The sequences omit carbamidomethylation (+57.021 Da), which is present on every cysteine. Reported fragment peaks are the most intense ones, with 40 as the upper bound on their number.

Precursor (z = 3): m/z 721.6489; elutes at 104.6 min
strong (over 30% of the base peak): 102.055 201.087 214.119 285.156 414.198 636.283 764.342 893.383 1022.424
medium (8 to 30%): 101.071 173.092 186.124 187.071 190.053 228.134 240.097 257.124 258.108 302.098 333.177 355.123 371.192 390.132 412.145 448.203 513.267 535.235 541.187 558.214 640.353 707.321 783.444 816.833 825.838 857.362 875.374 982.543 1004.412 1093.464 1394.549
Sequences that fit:
- (carb)-GLAEVQQDGEAEEGATSDGEK | 99%
Chemical formula: C85H135N25O41; Theoretical neutral mass: 2161.9247 Da; Mass error: +0.1 ppm; Share of listed intensity explained: 89%; Cleavages seen: 14 of 20; From protein: A-kinase anchor protein 12 (AKAP12, Q02952); Protein's organism: Homo sapiens; Neutral mass: 2161.925 Da
Peaks accounted for: 101.071 [Imm-Q] | 102.055 [Imm-E] | 173.092 [internal-AT] | 186.124 [a2] | 187.071 [internal-GE] | 201.087 [internal-AE] | 214.119 [b2] | 228.134 [internal-VQ] | 240.097 [internal-GEA-H2O] | 257.124 [internal-QQ] | 258.108 [internal-GEA] | 285.156 [b3] | 302.098 [internal-DGE] | 333.177 [y3] | 414.198 [b4] | 448.203 [y4] | 513.267 [b5] | 535.235 [y5] | 636.283 [y6] | 707.321 [y7] | 764.342 [y8] | 816.833 [y16-H2O++] | 825.838 [y16++] | 875.374 [y17++] | 893.383 [y9] | 1004.412 [y10-H2O] | 1022.424 [y10] | 1093.464 [y11] | 1394.549 [y14]

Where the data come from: Organism: Homo sapiens. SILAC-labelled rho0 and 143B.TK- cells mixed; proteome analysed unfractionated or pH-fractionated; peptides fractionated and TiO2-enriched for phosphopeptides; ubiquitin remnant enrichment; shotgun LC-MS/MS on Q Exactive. The sample: material: cells; strain: 143B.TK- and its rho0 derivative (mixed); method: SILAC labelling, Q Exactive; silac mix: rho0 cells versus parental 143B.TK- cells. The peptides come from proteins digested with trypsin. Ion dissociation was performed by HCD.